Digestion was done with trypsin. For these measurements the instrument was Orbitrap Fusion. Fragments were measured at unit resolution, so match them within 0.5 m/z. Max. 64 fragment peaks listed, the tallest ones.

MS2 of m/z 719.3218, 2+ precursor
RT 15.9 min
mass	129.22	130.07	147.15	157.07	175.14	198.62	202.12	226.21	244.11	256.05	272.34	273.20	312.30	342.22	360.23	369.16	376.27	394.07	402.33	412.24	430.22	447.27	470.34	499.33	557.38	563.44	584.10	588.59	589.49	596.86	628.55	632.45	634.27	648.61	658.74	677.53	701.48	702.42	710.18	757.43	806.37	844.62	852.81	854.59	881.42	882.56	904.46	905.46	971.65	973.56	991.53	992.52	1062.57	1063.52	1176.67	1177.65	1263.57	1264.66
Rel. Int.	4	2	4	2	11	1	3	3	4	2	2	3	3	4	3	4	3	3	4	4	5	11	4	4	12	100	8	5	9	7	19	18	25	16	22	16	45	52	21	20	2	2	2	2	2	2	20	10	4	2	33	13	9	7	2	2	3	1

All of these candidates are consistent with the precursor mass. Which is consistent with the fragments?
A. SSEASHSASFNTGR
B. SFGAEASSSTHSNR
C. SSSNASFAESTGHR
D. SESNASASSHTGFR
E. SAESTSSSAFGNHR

Chosen: C (SSSNASFAESTGHR).

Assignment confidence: firm
Fragment annotation:
a(2) 147.15
b(2) or y(1) 175.14
b(3)-H2O 244.11
y(2) 312.30
y(3) 369.16
b(4) 376.27
b(5)-NH3 430.22
b(5) 447.27
y(4) 470.34
y(5) 557.38
y(12)++ or b(13)++ 632.45
parent-H2O++ 710.18
y(7) 757.43
b(9) 881.42
y(8) 904.46
y(8) iso1 905.46
y(9)-H2O 973.56
y(9) 991.53
y(9) iso1 992.52
y(10) 1062.57
y(10) iso1 1063.52
y(11) 1176.67
y(11) iso1 1177.65